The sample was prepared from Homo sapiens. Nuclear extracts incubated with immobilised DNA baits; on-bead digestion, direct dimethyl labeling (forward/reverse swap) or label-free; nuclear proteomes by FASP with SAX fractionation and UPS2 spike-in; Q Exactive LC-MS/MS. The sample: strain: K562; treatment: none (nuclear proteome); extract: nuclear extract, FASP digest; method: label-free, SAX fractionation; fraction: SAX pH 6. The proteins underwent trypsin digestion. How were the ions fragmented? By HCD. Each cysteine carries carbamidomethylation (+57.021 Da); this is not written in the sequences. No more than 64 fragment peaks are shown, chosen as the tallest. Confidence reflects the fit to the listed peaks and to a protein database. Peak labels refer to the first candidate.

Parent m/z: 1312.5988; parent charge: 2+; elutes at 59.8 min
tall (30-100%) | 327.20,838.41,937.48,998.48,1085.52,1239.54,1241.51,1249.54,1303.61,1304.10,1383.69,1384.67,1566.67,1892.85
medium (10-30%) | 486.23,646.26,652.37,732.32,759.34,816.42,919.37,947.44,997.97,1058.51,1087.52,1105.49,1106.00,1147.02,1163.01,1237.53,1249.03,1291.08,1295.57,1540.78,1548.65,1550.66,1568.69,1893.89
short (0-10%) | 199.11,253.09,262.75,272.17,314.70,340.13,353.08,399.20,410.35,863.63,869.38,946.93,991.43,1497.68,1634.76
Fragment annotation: y3 = 399.20, y4 = 486.23, y5 = 646.26, y6 = 759.34, y7 = 919.37, y10 = 1241.51, y13 = 1566.67, y16 = 1892.85, y16²⁺ = 946.93, y19²⁺ = 1105.49, y20²⁺ = 1163.01, b6 = 732.32, b9 = 1058.51, b12 = 1383.69, b14 = 1634.76, b21²⁺ = 1239.54, y13-H2O = 1548.65, a2 = 272.17, parent-NH3²⁺ = 1304.10, int(TP) = 199.11, int(HD) = 253.09, int(PTK) = 327.20, int(PTKPID) = 652.37
Call: WLDESTPTKPIDNHACLCSHDK
Certainty: 99%
Mods: only the fixed ones | Chemical formula: C111H170N32O38S2 | Theoretical neutral mass: 2623.1795 Da | Precursor mass error: +1.3 ppm | Intensity explained: 50% | Observed mass: 2623.183 Da